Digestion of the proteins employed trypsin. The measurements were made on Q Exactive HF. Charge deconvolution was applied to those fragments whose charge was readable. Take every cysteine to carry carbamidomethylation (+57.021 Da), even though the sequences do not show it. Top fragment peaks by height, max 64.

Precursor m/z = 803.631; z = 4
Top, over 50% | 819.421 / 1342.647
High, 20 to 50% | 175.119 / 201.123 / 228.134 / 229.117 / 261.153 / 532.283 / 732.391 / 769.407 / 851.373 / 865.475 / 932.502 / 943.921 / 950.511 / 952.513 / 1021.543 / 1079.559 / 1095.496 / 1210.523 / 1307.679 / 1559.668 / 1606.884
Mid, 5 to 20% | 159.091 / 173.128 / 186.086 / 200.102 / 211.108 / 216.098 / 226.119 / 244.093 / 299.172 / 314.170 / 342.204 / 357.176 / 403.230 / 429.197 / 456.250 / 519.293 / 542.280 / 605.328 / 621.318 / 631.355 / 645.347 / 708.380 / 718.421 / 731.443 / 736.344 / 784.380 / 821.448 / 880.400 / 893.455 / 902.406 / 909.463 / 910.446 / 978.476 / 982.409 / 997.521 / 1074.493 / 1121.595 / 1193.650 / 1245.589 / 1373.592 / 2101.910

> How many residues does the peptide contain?
29 residues long.

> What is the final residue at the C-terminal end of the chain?
That is serine (S).

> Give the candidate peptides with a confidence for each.
  VQLDLAEIDLSQGAAQWYDLMDDKDKGSS, 99%

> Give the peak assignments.
* 621.32 = y6
* 736.34 = y7
* 851.37 = y8
* 982.41 = y9
* 1095.50 = y10
* 1210.52 = y11
* 1373.59 = y12
* 1559.67 = y13
* 943.92 = y17^2
* 2101.91 = y19
* 228.13 = b2
* 456.25 = b4
* 769.41 = b7
* 997.52 = b9
* 211.11 = b2-NH3
* 1307.68 = b12-H2O
* 200.10 = GAA internal
* 314.17 = LAE internal
* 342.20 = LDL internal
* 357.18 = QLD internal
* 429.20 = DLAE internal
* 159.09 = immonium W

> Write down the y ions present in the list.
y6, y7, y8, y9, y10, y11, y12, y13, y17 and y19.